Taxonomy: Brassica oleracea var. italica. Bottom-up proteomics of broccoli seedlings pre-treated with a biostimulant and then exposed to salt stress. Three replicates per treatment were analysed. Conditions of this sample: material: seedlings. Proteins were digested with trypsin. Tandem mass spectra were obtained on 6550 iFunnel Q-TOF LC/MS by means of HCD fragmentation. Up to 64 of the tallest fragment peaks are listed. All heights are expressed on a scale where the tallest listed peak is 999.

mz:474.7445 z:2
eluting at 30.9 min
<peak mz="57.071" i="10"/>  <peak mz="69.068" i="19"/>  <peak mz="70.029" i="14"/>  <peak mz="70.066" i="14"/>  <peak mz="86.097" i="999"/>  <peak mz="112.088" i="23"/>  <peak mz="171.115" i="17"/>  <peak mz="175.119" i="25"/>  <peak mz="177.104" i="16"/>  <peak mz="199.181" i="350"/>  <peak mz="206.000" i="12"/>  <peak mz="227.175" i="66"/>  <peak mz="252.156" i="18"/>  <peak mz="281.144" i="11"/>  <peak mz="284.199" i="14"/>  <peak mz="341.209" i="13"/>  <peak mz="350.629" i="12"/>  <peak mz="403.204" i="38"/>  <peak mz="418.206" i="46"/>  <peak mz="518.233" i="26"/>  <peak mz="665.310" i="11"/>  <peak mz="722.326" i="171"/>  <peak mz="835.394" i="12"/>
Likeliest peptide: IIGFDNNR (prob. 99%)
Modified residues: none
Molecular formula: C41H65N13O13
Mass error: -8.5 ppm
Share of listed intensity explained: 92%
Cleavages seen: 6 of 7
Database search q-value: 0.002
Source protein: Ribulose bisphosphate carboxylase small subunit, chloroplastic (RBCS, A0A3P6CAU9)
Position in protein: 173-180
Residues the ladder does not order: none
Assignments: 175.12 (y1 +R), 403.20 (y3 +NN), 518.23 (y4 +D), 665.31 (y5 +F), 722.33 (y6 +G), 835.39 (y7 +I), 418.21 (y7^2+), 227.18 (b2 +II), 284.20 (b3 +G), 199.18 (a2), 86.10 (immonium L/I), 112.09 (immonium R-17)